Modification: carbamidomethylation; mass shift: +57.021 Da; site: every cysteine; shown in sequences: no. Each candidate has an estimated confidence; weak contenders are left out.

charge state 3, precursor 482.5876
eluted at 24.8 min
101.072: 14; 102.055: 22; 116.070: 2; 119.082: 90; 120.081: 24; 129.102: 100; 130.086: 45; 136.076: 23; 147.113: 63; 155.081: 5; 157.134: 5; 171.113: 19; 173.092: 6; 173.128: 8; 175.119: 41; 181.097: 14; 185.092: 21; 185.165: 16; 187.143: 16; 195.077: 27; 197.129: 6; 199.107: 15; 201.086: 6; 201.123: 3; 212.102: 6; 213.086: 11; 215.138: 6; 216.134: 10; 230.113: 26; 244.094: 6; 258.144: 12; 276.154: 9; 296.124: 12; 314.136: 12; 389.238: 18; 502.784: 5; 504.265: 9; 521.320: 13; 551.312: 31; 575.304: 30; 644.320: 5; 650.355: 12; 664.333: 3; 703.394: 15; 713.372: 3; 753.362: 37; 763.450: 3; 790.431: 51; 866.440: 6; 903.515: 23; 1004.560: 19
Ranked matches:
* TQDPTLSKADLEK, 99%
PTMs: none
Chemical formula: C61H104N16O24
Error: +0.0 ppm
Backbone bonds with an ion: 11 of 12
Source protein: Heat shock protein (LMXM_18_1370, E9ARS1)
Position in protein: 746-758
Residues whose order the peaks leave open: T1-Q2
Ion assignments: 147.11 [y1], 276.15 [y2], 389.24 [y3], 504.27 [y4], 575.30 [y5], 703.39 [y6], 790.43 [y7], 903.52 [y8], 1004.56 [y9], 502.78 [y9²⁺], 551.31 [y10²⁺], 230.11 [b2], 129.10 [y1-H2O], 130.09 [y1-NH3], 258.14 [y2-H2O], 664.33 [y12-NH3²⁺], 212.10 [b2-H2O], 213.09 [b2-NH3], 296.12 [internal DPT-H2O], 314.14 [internal DPT], 101.07 [imm(Q)], 102.06 [imm(E)]

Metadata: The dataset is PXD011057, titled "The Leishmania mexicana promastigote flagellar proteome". Source organism: Leishmania mexicana MHOM/GT/2001/U1103. Experimental condition: run type: fraction series; time: promastigote stage; material: deflagellated cell bodies; extract: detergent-soluble (1% octylglucoside supernatant); fraction: gel slice 3. enzyme=trypsin. The instrument in this experiment was Q Exactive.